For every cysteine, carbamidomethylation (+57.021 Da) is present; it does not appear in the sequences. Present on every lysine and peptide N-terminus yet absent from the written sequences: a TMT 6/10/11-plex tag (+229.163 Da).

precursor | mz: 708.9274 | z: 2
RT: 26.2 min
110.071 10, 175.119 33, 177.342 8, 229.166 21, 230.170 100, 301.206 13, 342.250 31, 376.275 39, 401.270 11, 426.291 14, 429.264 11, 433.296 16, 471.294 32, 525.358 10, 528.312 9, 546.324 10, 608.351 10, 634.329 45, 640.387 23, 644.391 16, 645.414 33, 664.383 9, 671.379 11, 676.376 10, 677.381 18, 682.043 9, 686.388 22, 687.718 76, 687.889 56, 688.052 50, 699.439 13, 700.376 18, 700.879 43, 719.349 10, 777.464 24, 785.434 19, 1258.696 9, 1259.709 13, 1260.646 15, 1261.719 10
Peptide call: PVVDSSAVGK (0.80)
Observed mass: 1415.840 Da
Fragment assignments:
376.275: y1
433.296: y2
777.464: y6
426.291: b2
525.358: b3
640.387: b4
230.170: intact tag

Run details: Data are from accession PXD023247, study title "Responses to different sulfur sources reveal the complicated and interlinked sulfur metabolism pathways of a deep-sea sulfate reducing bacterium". Derived from Oceanidesulfovibrio marinus. Sample conditions: run type: fraction series; strain: CS1; material: cells. Digestion enzyme: trypsin. Fragmentation was carried out by HCD, with Q Exactive Plus as the instrument.